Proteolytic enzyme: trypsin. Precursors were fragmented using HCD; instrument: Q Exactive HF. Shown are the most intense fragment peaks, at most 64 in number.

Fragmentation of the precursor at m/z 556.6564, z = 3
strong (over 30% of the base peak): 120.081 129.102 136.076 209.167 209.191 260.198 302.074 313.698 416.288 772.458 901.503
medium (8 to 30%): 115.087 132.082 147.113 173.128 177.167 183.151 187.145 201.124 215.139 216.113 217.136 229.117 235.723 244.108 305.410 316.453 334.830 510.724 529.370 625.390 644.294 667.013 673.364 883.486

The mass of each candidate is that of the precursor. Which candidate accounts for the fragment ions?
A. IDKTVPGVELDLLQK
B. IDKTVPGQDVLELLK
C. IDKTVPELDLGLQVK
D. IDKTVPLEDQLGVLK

The peptide is IDKTVPLEDQLGVLK (D). Matching the b and y ions to the spectrum gives 2 for A, 4 for B, 3 for C and 7 for D.

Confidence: confident, 99%
Ions assigned: y7 at 772.458 | y8 at 901.503 | y4 at 416.288 | y1-H2O at 129.102 | y2 at 260.198 | y1 at 147.113 | y5 at 529.370 | a2 at 201.124 | y8-H2O at 883.486 | b2 at 229.117